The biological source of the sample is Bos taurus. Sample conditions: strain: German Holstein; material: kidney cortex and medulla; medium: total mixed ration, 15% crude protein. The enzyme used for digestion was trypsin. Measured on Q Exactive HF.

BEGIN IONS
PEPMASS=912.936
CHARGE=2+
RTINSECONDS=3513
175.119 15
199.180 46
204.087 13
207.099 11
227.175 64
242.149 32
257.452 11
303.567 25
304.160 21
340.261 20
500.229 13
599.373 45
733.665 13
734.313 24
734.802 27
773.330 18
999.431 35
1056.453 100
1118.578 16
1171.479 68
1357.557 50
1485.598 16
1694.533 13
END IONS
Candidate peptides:
1. LIIQWN[Deamidated]GPESNHMER	confident
Molecular formula: C79H121N23O25S
Matched intensity: 77%
Cleavages seen: 9 of 14
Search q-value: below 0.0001
Species: Bos taurus
Measured neutral mass: 1823.857 Da
Marked peaks:
m/z 175.12: y1
m/z 199.18: a2
m/z 227.18: b2
m/z 242.15: int IQ
m/z 304.16: y2
m/z 340.26: b3
m/z 734.31: y12-H2O^2+
m/z 734.80: y12-NH3^2+
m/z 773.33: y6
m/z 999.43: y8
m/z 1056.45: y9
m/z 1171.48: y10
m/z 1357.56: y11
m/z 1485.60: y12